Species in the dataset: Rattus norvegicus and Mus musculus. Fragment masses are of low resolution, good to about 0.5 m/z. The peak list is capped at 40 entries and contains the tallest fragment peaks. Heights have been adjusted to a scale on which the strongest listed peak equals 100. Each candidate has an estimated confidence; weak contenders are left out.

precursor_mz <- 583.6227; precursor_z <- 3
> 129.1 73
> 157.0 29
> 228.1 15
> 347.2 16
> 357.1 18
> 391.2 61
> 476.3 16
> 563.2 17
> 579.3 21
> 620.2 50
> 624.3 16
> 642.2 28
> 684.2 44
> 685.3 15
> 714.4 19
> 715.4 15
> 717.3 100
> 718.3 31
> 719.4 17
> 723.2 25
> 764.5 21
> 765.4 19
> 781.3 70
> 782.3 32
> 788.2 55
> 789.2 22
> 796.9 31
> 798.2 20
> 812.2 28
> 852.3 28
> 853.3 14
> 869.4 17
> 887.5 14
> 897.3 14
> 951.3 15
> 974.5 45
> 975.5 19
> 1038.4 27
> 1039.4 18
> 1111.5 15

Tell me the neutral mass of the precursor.
With 1.00728 as the proton mass, (m/z − 1.00728) × 3 = 1747.846 Da.

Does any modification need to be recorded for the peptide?
Yes. Present: oxidation on M15.

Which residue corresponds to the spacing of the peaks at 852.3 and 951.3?
The gap comes to 99.0. The residue that fits is valine (V), residue mass 99.1.

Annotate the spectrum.
129.1 -> a2, 157.0 -> b2, 228.1 -> b3, 347.2 -> a4 or b7-H2O^2, 357.1 -> b4-H2O, 391.2 -> y7^2 or b8-NH3^2, 476.3 -> y9^2, 579.3 -> y11-H2O^2, 624.3 -> y12^2, 684.2 -> y6, 685.3 -> y6 13C, 781.3 -> y7, 782.3 -> y7 13C, 788.2 -> b16^2, 796.9 -> y15^2, 798.2 -> b8, 852.3 -> y8, 853.3 -> y8 13C, 897.3 -> b9, 951.3 -> y9, 1038.4 -> y10, 1039.4 -> y10 13C

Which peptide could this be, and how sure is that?
* GVAFQAHSVAPGSFM[Oxidation]AR, probability 99%

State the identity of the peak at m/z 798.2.
The peak at m/z 798.2 is b8: the first 8 residues (GVAFQAHS), charge 1+.

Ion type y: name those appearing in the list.
y6, y7, y8, y9, y10, y12 and y15.